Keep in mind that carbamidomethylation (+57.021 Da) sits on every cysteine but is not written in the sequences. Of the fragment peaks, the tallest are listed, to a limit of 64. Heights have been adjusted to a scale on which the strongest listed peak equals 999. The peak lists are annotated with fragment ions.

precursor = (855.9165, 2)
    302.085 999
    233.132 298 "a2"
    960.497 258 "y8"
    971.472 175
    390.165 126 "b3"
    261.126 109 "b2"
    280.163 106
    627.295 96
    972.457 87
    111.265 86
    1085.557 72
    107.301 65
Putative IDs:
  M[Oxidation]LEM[Oxidation]TIEELDLSVR 60%
Precursor neutral mass: 1709.818 Da

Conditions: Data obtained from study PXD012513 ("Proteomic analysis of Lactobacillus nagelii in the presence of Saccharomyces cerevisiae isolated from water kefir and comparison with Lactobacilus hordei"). Label-free proteomics of water kefir lactic acid bacteria (Lactobacillus nagelii and Lactobacillus hordei) grown alone or in co-culture with Saccharomyces cerevisiae, to predict metabolic exchange between bacteria and yeast. Cultures were grown in water kefir medium for 10 h in triplicate; this dataset holds a single-culture L. hordei run. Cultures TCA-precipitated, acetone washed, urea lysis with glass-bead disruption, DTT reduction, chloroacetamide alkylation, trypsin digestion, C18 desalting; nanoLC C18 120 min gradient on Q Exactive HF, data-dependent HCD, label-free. The sample: organism: Liquorilactobacillus hordei; strain: TMW 1.1822; material: whole culture cells; treatment: none (single culture); time: 10 hour; medium: water kefir medium. Enzymatic digestion was performed using trypsin. Data were collected with HCD fragmentation on Q Exactive HF.